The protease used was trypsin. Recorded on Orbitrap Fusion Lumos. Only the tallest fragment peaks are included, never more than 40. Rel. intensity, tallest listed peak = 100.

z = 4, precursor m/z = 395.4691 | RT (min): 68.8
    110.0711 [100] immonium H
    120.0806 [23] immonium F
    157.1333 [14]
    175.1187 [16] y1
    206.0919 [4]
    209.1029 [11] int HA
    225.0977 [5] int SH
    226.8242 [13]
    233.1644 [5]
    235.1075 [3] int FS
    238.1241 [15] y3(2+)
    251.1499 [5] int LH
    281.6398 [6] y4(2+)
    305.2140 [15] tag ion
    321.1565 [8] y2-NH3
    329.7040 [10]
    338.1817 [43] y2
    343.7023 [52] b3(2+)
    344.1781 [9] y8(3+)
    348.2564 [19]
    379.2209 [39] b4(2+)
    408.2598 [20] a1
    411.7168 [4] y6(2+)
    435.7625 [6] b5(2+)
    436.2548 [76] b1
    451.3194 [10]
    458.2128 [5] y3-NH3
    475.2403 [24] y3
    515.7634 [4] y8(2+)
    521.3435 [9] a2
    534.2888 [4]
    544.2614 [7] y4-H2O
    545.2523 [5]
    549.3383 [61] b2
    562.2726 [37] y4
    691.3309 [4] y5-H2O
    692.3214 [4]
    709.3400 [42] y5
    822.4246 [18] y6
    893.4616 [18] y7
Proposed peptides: {"(tmtpro)-MLHALFSHYR": "very high, 99%"}
PTMs: a TMTpro tag on the N-terminus; Elemental formula: C67[13C]7H112N18[15N]2O16S; Precursor error: +0.7 ppm; Explained intensity: 89%; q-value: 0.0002; Stretches of unproven order: none